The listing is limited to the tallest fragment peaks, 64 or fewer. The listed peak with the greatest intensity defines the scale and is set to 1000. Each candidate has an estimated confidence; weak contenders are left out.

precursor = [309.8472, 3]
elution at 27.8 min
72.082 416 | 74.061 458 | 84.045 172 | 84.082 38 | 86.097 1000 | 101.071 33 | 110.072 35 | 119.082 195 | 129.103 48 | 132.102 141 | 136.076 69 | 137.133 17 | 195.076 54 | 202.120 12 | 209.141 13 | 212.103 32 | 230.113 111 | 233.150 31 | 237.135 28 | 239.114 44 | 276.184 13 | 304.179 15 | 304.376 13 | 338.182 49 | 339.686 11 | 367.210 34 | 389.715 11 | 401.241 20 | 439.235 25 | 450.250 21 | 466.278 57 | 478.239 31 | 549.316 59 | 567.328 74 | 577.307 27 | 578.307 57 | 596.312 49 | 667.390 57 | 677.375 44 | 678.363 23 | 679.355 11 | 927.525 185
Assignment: TQKTHVTL
Assignment confidence: 0.98
Close rivals: -
Modifications: none
Molecular formula: C40H70N12O13
Calculated monoisotopic mass: 926.5185 Da
Backbone bonds with an ion: 4 of 7
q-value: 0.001
Species: Homo sapiens
Peak assignments: 72.082: immonium V, 74.061: a1, 84.045: immonium Q-NH3, 84.082: immonium K-NH3, 86.097: immonium L/I, 101.071: immonium Q, 110.072: immonium H, 132.102: y1, 202.120: a2, 209.141: internal HV-CO, 212.103: b2-H2O, 230.113: b2, 233.150: y2, 237.135: internal HV, 239.114: internal TH, 338.182: internal THV, 339.686: b6-NH3(2+), 367.210: internal KTH, 389.715: b7-H2O(2+), 466.278: internal KTHV, 578.307: b5-H2O, 596.312: b5, 677.375: b6-H2O, 678.363: b6-NH3, 927.525: precursor

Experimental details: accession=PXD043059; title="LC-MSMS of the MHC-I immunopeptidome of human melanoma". The sample comes from Homo sapiens. Recorded for this sample: extract: MHC class I immunoprecipitated peptides. The spectra come from peptides that were not subjected to protease digestion. Measurements were performed with orbitrap as the instrument.